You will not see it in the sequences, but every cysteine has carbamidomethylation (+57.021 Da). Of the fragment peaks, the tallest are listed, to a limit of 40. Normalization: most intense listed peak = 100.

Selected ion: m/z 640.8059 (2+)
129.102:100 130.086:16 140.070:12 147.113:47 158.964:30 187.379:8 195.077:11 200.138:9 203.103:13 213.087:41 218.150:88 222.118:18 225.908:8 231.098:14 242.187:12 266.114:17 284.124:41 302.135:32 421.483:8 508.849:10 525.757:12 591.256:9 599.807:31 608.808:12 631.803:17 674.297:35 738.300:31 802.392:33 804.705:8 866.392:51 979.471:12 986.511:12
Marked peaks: 147.113 (y1 +K), 218.150 (y2 +A), 738.300 (y6), 866.392 (y7 +K), 979.471 (y8 +L), 525.757 (y9²⁺ +A), 231.098 (b2 +ET), 302.135 (b3 +A), 129.102 (y1-H2O), 130.086 (y1-NH3), 200.138 (y2-H2O), 674.297 (y6-CH4SO), 802.392 (y7-CH4SO), 986.511 (y9-CH4SO), 213.087 (b2-H2O), 284.124 (b3-H2O), 203.103 (a2), 608.808 (parent-CH4SO²⁺), 631.803 (parent-H2O²⁺), 242.187 (LK internal)
Top candidate: ETALKEEM(+15.99)DAK (prob. 99%)
Modifications: oxidation on M8
Precursor mass error: +0.5 ppm
Intensity explained: 79%
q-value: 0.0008
Source protein: Ribosomal protein L19 (BJF96_g989, A0A2J8CFP4)

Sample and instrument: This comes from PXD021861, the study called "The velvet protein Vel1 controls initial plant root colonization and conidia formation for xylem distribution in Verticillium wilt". Organism(s): Verticillium dahliae JR2. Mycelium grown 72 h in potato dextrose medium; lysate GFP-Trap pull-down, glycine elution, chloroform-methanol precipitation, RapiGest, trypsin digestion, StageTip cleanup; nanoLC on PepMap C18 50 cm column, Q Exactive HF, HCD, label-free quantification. Conditions of this sample: strain: JR2; material: mycelium; medium: potato dextrose medium; time: 72 h growth; extract: GFP-Trap affinity pull-down. The digestion used trypsin. The instrument was Q Exactive HF. The software merged each recognised isotope cluster into one peak at charge 1.